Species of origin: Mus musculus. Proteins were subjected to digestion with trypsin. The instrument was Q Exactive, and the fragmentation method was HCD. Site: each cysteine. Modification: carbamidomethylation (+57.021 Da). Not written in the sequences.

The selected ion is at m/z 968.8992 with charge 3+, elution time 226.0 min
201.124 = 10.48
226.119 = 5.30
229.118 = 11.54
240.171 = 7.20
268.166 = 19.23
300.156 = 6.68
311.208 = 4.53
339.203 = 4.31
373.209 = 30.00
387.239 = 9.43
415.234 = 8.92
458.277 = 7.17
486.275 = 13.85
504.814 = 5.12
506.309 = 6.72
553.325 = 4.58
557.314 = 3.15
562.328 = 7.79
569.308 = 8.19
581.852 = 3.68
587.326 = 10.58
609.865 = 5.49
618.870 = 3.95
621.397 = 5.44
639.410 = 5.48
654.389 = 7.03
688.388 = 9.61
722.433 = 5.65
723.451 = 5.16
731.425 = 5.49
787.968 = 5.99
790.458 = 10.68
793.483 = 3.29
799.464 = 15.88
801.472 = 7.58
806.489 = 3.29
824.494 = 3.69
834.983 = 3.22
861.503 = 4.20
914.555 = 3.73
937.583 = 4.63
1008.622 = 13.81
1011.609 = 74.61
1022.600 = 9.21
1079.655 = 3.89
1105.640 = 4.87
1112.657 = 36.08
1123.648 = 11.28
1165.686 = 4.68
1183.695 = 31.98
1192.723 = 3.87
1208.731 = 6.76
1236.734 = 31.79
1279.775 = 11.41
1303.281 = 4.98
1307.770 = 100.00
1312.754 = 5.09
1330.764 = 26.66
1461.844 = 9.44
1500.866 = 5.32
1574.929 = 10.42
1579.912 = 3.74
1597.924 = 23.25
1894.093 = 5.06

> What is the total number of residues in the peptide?
It contains 28 residues.

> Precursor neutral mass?
2903.676 Da; that is (m/z − 1.00728) times 3.

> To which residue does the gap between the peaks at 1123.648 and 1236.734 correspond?
The difference is 113.086, which corresponds to leucine or isoleucine (L/I), residue mass 113.084.

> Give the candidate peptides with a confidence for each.
DLAPTGIRVVTIAPGLFATPLLTTLPEK
Match probability: 99%

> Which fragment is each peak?
201.124 = a2; 226.119 = int(APG); 229.118 = b2; 268.166 = int(PGL); 300.156 = b3; 339.203 = int(IAPG); 373.209 = y3; 415.234 = int(PGLF); 486.275 = int(PGLFA); 506.309 = y9^2; 553.325 = b11-H2O^2; 562.328 = b11^2; 609.865 = b12-H2O^2; 618.870 = b12^2; 639.410 = int(PLLTTL); 654.389 = b13^2; 688.388 = y6; 722.433 = y13^2; 731.425 = b15^2; 787.968 = b16^2; 790.458 = y15-H2O^2; 799.464 = y15^2; 801.472 = y7; 834.983 = y16^2; 861.503 = b17^2; 914.555 = y8; 1011.609 = y9; 1022.600 = b10; 1105.640 = b11-H2O; 1112.657 = y10; 1123.648 = b11; 1165.686 = y11-H2O; 1183.695 = y11; 1208.731 = a12; 1236.734 = b12; 1279.775 = a13; 1303.281 = y25^2; 1307.770 = b13; 1312.754 = y12-H2O; 1330.764 = y12; 1461.844 = b15; 1500.866 = y14; 1574.929 = b16; 1579.912 = y15-H2O; 1597.924 = y15; 1894.093 = b19

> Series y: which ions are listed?
y3, y6, y7, y8, y9, y10, y11, y12, y13, y14, y15, y16 and y25.